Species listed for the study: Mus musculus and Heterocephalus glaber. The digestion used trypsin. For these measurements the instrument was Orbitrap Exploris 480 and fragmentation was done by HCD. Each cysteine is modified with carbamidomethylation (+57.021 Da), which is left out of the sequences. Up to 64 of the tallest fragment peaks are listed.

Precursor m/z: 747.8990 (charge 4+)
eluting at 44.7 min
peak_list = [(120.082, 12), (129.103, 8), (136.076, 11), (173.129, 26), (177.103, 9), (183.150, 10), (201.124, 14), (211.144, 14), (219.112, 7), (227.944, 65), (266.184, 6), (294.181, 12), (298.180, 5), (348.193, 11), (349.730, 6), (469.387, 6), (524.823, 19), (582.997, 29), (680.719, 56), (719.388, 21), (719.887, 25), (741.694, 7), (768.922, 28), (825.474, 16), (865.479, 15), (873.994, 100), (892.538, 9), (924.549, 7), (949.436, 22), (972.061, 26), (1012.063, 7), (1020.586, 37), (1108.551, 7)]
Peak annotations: 120.082 (immonium F); 173.129 (a(2)); 183.150 (int(PL-28)); 201.124 (b(2)); 211.144 (int(PL)); 219.112 (int(FA)); 294.181 (int(PPV)); 298.180 (y(8)^3); 348.193 (b(3)); 524.823 (y(9)^2); 582.997 (y(15)^3); 680.719 (y(18)^3); 719.388 (y(12)^2); 719.887 (y(12)^2 13C); 768.922 (y(13)^2); 825.474 (y(14)^2); 865.479 (y(15)-17^2); 873.994 (y(15)^2); 892.538 (y(8)); 949.436 (b(9)); 972.061 (y(17)^2); 1012.063 (y(18)-17^2); 1020.586 (y(18)^2)
Proposed sequence: SIFASAENEPPVPLVGNW[Dioxidation]RPPQPLKGR (confidence 40%)
Observed mass: 2987.567 Da